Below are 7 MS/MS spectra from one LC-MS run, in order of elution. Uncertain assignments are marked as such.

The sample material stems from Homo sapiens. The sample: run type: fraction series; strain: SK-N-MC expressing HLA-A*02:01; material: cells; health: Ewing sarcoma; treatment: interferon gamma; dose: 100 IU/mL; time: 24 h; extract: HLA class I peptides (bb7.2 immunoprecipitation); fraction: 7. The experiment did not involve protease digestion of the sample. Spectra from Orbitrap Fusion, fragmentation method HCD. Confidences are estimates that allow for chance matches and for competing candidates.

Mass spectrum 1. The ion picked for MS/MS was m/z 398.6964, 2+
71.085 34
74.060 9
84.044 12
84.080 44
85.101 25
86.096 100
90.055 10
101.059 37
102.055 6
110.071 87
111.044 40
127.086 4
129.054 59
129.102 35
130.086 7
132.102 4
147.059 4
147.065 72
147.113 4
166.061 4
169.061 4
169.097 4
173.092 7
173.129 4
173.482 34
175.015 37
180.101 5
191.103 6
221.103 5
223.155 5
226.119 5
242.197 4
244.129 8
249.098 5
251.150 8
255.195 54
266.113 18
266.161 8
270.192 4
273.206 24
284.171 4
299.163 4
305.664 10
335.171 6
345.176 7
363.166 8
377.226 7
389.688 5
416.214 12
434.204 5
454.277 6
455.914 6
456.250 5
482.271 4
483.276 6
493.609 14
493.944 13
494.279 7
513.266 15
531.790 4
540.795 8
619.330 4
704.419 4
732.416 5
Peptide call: no peptide assigned

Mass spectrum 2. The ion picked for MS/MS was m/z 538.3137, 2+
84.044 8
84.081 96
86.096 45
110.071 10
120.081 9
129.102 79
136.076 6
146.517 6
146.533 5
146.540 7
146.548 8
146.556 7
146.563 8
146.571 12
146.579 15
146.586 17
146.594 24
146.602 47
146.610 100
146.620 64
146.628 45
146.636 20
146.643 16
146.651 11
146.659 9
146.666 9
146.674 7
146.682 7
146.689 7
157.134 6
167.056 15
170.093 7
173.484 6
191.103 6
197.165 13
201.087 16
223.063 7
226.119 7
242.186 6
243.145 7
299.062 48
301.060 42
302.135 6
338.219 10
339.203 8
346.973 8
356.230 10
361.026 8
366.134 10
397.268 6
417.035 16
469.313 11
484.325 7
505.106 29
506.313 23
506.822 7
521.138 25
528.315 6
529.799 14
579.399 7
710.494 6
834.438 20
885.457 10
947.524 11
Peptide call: KINKIIM[+15.9949]EA, probability 90%
Matched peaks: immonium E-H2O (84.044) | immonium K-NH3 (84.081) | immonium L/I (86.096) | y2-H2O (201.087) | b2 (242.186) | y3-CH4SO (302.135) | b3-H2O (338.219) | b3-NH3 (339.203) | b3 (356.230) | y3 (366.134) | b4 (484.325) | p-CH4SO^2 (506.313) | p-NH3^2 (529.799) | b5-H2O (579.399) | b6 (710.494) | y7 (834.438) | y8 (947.524)

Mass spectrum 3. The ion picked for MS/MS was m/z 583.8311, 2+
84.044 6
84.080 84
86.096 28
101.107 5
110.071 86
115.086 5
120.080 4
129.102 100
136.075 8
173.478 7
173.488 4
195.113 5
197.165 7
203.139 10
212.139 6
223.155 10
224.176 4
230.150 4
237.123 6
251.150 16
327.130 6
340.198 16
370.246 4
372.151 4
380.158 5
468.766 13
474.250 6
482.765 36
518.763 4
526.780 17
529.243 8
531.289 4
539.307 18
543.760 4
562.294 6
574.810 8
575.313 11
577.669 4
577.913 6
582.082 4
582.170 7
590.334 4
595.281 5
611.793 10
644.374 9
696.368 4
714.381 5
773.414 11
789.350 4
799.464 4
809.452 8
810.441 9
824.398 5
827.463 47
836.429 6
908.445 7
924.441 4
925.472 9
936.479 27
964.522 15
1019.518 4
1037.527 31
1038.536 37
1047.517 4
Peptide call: KLQNETLHLA, probability 98%
Matched peaks: immonium E-H2O (84.044) | immonium K-NH3 (84.080) | immonium L/I (86.096) | a1 (101.107) | immonium H (110.071) | y2 (203.139) | b2-H2O (224.176) | y3 (340.198) | b3 (370.246) | QNE internal (372.151) | b8-NH3^2 (474.250) | b8^2 (482.765) | b9^2 (539.307) | p-NH3^2 (575.313) | b6-H2O (696.368) | b6 (714.381) | a7 (799.464) | b7-H2O (809.452) | b7-NH3 (810.441) | b7 (827.463) | y8-NH3 (908.445) | y8 (925.472) | b8 (964.522)

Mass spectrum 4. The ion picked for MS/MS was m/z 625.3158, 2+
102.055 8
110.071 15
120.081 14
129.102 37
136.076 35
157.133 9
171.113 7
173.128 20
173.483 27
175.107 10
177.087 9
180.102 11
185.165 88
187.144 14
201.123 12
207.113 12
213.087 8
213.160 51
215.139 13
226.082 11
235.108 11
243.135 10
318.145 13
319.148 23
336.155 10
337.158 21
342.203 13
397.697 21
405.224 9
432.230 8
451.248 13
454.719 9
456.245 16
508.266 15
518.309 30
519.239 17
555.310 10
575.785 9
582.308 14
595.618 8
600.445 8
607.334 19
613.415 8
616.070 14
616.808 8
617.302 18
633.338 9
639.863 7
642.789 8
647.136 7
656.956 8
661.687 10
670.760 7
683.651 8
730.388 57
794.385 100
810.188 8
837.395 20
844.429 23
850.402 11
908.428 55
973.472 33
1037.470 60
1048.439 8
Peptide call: VLENPDFM[+15.9949]RL, probability 90%
Matched peaks: immonium E (102.055) | immonium F (120.081) | a2 (185.165) | b2 (213.160) | b3 (342.203) | y6^2 (397.697) | y7^2 (454.719) | b4 (456.245) | y4-CH4SO (518.309) | y8^2 (519.239) | y9^2 (575.785) | y4 (582.308) | p-NH3^2 (616.808) | y5-CH4SO (633.338) | y6-CH4SO (730.388) | y6 (794.385) | y7-CH4SO (844.429) | y7 (908.428) | y8-CH4SO (973.472) | y8 (1037.470)

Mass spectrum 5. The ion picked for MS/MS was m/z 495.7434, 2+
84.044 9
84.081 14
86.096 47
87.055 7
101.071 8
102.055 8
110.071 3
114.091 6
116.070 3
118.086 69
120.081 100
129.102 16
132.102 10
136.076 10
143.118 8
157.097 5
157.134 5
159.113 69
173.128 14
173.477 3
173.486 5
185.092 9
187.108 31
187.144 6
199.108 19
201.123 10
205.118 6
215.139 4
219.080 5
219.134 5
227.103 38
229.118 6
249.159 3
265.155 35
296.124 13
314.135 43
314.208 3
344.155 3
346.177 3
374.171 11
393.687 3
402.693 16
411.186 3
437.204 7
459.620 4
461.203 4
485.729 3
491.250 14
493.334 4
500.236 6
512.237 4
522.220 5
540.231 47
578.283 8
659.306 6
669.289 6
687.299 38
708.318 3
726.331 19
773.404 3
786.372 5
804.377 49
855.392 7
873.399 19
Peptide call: SVPESPEFV, probability 85%
Matched peaks: immonium E-H2O (84.044) | immonium E (102.055) | y1 (118.086) | immonium F (120.081) | SP-CO internal (157.097) | a2 (159.113) | SP internal (185.092) | b2 (187.108) | PE-CO internal (199.108) | PE internal (227.103) | y2 (265.155) | PES-H2O internal (296.124) | PES internal (314.135) | PEF internal (374.171) | PESP internal (411.186) | SPEF internal (461.203) | y4 (491.250) | b5 (500.236) | PESPE internal (540.231) | y5 (578.283) | PESPEF internal (687.299) | b7-H2O (708.318) | b7 (726.331) | y7-H2O (786.372) | y7 (804.377) | b8-H2O (855.392) | b8 (873.399)

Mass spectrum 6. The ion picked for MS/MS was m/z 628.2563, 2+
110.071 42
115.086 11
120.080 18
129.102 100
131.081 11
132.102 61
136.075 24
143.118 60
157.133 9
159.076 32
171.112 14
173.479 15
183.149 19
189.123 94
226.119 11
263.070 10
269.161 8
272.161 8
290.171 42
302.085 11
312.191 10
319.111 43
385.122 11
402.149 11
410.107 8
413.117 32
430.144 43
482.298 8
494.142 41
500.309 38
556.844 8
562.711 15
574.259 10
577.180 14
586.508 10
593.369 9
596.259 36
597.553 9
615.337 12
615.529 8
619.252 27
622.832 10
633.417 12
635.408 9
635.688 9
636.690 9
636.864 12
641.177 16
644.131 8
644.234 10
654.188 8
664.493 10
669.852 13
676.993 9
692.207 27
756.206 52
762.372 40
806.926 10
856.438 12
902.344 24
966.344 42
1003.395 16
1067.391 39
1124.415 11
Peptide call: unknown

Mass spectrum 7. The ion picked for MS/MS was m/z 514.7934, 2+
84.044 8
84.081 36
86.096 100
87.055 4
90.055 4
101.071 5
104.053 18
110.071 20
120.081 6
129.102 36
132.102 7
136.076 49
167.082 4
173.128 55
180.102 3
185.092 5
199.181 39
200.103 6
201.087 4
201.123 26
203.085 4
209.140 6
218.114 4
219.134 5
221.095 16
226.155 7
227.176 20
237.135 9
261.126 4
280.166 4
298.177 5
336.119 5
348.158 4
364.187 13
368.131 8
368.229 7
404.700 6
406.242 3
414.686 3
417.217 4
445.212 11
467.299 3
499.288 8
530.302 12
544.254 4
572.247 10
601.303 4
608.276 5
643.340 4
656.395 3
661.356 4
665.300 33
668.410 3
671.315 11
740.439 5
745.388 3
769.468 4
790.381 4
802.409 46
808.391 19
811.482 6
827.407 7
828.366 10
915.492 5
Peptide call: LLGYDVHVL, probability 95%
Matched peaks: immonium L/I (86.096) | immonium H (110.071) | y1 (132.102) | immonium Y (136.076) | a2 (199.181) | VH-CO internal (209.140) | b2 (227.176) | VH internal (237.135) | GYD internal (336.119) | y3 (368.229) | y4 (467.299) | b6-H2O (643.340) | b6 (661.356) | y6 (745.388) | y7 (802.409) | y8 (915.492)
Probably co-isolated: SLYPSIM[+15.9949]MA (2+, m/z 514.74): y1 (90.055) | b2 (201.123) | y2 (221.095) | b3 (364.187) | y3 (368.131) | y6 (665.300) | b7 (808.391) | y7 (828.366)